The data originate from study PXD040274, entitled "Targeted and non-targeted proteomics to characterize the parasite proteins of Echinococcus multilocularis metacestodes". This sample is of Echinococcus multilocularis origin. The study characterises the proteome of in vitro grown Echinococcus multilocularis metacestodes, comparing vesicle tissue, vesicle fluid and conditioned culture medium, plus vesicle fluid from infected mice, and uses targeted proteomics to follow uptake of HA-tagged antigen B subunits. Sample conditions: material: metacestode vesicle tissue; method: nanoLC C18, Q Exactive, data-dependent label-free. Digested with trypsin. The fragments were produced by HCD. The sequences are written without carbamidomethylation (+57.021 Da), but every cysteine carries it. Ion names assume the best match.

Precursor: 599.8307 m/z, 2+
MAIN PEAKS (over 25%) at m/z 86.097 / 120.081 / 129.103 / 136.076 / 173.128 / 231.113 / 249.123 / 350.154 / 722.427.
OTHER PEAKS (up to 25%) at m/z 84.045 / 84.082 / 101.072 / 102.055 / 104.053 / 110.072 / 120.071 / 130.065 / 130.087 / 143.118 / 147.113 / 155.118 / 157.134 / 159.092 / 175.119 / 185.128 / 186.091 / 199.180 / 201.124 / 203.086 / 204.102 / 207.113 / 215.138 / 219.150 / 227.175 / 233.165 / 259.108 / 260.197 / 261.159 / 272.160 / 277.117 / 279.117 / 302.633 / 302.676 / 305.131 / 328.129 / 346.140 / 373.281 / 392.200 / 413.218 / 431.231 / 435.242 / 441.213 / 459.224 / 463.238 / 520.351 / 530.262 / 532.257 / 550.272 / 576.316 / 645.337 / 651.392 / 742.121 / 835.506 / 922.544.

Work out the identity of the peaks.
y1 +K 147.113 | y2 +I 260.197 | y3 +L 373.281 | y4 +F 520.351 | y5 +M 651.392 | y6 +A 722.427 | y7 +I 835.506 | y8 +S 922.544 | b2 +EF 277.117 | y1-H2O 129.103 | y1-NH3 130.087 | b2-H2O 259.108 | b3-H2O 346.140 | b4-H2O 459.224 | b5-H2O 530.262 | a1 102.055 | a2 249.123 | internal IA-CO 157.134 | internal SI-CO 173.128 | internal IA 185.128 | internal LI-CO 199.180 | internal SI 201.124 | internal AM 203.086 | internal LI 227.175 | internal FL-CO 233.165 | internal FL 261.159 | internal SIA 272.160 | internal MF 279.117 | internal AMF 350.154 | internal MFL 392.200 | internal IAMF 463.238 | immonium E-H2O 84.045 | immonium K-NH3 84.082 | immonium L/I 86.097 | immonium M 104.053 | immonium F 120.081

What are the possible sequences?
1) EFSIAMFLIK - 99%

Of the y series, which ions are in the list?
y1, y2, y3, y4, y5, y6, y7 and y8.

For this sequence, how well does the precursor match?
m/z (calc) = 599.8307; error = +0.1 ppm.

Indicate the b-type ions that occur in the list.
b2.

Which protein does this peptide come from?
Intersectin 2 (EmuJ_000513400, A0A068Y3U7), residues 69 to 78.